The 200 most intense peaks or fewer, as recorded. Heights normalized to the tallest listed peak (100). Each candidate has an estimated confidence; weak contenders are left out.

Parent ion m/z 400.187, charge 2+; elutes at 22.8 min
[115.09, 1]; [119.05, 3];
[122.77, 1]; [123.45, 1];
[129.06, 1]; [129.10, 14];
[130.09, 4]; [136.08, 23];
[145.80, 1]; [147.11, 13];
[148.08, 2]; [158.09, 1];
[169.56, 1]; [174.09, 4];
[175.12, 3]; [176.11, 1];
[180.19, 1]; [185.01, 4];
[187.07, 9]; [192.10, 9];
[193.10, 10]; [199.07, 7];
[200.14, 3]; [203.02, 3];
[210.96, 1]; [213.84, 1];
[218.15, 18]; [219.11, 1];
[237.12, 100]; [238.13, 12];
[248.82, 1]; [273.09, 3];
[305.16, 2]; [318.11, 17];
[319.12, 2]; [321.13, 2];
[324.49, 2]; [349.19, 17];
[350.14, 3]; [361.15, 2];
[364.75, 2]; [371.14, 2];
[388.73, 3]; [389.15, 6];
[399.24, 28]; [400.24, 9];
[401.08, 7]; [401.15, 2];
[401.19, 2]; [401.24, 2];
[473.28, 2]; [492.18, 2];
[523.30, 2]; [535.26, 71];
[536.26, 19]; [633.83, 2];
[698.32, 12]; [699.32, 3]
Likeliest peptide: TYGEMAK [almost certain, 98%]
Chemical formula: C34H54N8O12S | Bonds covered: 5 of 6 | Taxon: Homo sapiens | Neutral mass: 798.359 Da | Order not shown by the fragments: G3-E4
Explained peaks:
129.10	y1-18
130.09	y1-17
136.08	immonium Y
147.11	y1
187.07	internal GE
200.14	y2-18
218.15	y2
237.12	a2
238.13	a2 M+1
318.11	internal GEM
319.12	internal GEM M+1
349.19	y3
350.14	internal YGE
389.15	internal GEMA
535.26	y5
536.26	y5 M+1
698.32	y6
699.32	y6 M+1

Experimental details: Sample species: Homo sapiens. Protease used: trypsin. Frag. method: HCD.